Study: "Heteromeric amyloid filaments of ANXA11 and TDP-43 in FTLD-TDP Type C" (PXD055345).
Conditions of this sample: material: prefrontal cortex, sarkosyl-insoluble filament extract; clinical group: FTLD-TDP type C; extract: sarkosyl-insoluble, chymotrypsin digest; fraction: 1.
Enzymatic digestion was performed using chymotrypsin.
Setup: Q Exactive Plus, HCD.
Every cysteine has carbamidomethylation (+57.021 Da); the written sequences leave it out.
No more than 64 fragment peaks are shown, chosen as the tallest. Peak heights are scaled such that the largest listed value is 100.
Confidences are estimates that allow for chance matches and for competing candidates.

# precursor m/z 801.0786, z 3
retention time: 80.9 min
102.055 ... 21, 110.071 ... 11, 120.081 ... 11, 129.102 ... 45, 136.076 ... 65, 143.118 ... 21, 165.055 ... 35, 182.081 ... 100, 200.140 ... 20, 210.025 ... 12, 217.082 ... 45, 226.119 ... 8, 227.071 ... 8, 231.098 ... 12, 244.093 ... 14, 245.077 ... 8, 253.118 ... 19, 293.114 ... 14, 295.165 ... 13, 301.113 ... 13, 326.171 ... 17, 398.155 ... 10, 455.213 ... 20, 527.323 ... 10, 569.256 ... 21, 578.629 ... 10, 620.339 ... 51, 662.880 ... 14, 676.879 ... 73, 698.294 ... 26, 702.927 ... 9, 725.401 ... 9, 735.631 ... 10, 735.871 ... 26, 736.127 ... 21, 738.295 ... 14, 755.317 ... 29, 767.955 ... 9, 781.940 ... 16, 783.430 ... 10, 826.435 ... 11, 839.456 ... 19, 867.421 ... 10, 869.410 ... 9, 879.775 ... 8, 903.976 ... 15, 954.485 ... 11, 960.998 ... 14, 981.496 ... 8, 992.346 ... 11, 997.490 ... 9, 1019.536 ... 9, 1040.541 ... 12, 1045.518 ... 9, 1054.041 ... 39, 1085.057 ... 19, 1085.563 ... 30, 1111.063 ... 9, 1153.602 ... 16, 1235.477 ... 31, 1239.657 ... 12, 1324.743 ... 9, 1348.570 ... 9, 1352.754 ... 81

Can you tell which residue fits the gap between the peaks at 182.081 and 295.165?
The step is 113.084; leucine or isoleucine (L/I) has residue mass 113.084 and matches it.

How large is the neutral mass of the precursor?
Applying (m/z − 1.00728) × 3 yields 2400.214 Da.

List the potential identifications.
AKVEVVEERQAIPLDENEGIY
Estimated confidence: secure, 99%

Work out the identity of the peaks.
{"102.055": "Imm-E", "136.076": "Imm-Y", "182.081": "y1+", "200.140": "b2+", "217.082": "internal DE-CO", "244.093": "internal EN", "245.077": "internal DE", "295.165": "y2+", "301.113": "internal NEG", "326.171": "internal PLD", "455.213": "internal PLDE", "527.323": "b5+", "569.256": "internal PLDEN", "620.339": "b11++", "676.879": "b12++", "698.294": "internal PLDENE", "725.401": "b13++", "781.940": "b14++", "839.456": "b15++", "903.976": "b16++", "960.998": "b17++", "1045.518": "b19-NH3++", "1054.041": "b19++", "1239.657": "b11+", "1352.754": "b12+"}

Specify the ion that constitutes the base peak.
m/z: 182.081 | Ion: y1+ | Description: the last residue (Y), charge 1+

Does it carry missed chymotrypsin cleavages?
1, after L14.

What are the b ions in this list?
b2, b5, b11, b12, b13, b14, b15, b16, b17 and b19.

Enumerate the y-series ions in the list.
y1 and y2.